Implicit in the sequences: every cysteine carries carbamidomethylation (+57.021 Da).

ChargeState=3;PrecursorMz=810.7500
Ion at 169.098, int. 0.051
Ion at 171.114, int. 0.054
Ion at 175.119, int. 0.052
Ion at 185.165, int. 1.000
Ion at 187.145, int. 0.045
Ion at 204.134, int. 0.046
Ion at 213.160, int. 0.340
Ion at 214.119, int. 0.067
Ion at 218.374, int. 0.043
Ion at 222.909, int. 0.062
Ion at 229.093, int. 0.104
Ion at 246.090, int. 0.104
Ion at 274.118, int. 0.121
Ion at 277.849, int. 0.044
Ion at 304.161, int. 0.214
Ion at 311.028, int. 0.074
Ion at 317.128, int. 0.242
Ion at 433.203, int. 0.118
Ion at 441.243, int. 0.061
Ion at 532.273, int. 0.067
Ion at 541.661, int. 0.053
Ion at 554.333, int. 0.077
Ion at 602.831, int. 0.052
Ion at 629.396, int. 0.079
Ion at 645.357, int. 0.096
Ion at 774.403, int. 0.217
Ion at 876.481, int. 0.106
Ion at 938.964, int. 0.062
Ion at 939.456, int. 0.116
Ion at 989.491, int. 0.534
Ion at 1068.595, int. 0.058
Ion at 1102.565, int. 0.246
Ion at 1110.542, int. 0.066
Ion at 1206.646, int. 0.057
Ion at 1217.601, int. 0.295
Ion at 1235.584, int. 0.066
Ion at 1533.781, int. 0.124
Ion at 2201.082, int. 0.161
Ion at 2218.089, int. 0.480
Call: IVNNLDDLTSKDLGSAELVEER
Estimated probability: 99%
Lower-ranked matches: none
Mods: none
Chemical formula: C102H172N28O40
Precursor mass error: -0.2 ppm
Backbone bonds with an ion: 13 of 21
Residues whose order the peaks leave open: I1-V2, D6-L8, T9-K11, G14-A16
Peak identities: 171.114 (int. LG); 175.119 (y1); 185.165 (a2); 213.160 (b2); 214.119 (int. VN); 229.093 (int. NN); 304.161 (y2); 433.203 (y3); 441.243 (b4); 532.273 (y4); 554.333 (b5); 645.357 (y5); 774.403 (y6); 938.964 (y17²⁺); 989.491 (y9); 1102.565 (y10); 1217.601 (y11); 1533.781 (y14); 2201.082 (y20-NH3); 2218.089 (y20)

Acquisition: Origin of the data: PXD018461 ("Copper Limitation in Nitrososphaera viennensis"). Organism of origin: Nitrososphaera viennensis EN76. Recorded for this sample: strain: EN76; material: cells; treatment: copper limitation (TETA chelator); time: 13 days; extract: TRIzol protein extract. Proteins were digested with trypsin. Instrument for these spectra: Q Exactive Plus. Processing: isotope clusters collapsed and converted to charge 1; other peaks left as measured.